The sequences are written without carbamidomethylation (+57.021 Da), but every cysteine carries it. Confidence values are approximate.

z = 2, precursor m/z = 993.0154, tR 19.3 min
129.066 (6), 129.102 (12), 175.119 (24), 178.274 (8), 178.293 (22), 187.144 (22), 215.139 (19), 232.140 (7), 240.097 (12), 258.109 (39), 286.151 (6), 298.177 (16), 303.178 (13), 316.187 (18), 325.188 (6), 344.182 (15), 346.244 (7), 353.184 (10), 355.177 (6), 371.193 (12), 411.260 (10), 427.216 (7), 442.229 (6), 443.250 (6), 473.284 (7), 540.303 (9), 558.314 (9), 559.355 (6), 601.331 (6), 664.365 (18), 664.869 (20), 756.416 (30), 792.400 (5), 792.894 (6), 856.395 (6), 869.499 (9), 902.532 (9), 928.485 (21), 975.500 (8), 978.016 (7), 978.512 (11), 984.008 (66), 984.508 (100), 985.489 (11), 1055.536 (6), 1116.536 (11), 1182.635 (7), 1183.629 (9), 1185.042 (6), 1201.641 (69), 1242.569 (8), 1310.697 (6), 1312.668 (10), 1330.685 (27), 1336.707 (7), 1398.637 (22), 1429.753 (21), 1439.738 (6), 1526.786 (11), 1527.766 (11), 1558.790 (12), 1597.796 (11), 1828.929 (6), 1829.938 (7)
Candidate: EQIASEQSSRLPWAVAGR
Probability: 0.99
Calculated mass: 1984.0126 Da; Mass error: +1.8 ppm; Explained intensity: 49%; Protein match: Saccharopine dehydrogenase-like oxidoreductase (Sccpdh, Q8R127); Residues the ladder does not order: S5-E6, Q7-R10, P12-W13
Assignments: 175.119: y1, 232.140: y2, 303.178: y3, 473.284: y5, 756.416: y7, 869.499: y8, 664.365: y12^2+, 928.485: y17^2+, 258.109: b2, 371.193: b3, 442.229: b4, 1116.536: b10, 792.400: b14^2+, 286.151: y3-17, 1182.635: y11-17, 1310.697: y12-17, 1439.738: y13-17, 1597.796: y15-17, 240.097: b2-18, 353.184: b3-18, 984.008: precursor-18^2+, 984.508: precursor-17^2+, 129.066: int(AG), 355.177: int(PWA), 664.869: y12^2+ 13C, 1183.629: y11-17 13C

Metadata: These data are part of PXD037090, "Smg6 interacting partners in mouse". Sample: Mus musculus. Recorded for this sample: material: chromatoid body from testis; genotype: Smg6 germ-cell conditional knockout (Ngn3-Cre); extract: DDX4 immunoprecipitation (chromatoid body isolation). Protease for the digest: trypsin. Run on LTQ Orbitrap Elite, fragmented with HCD.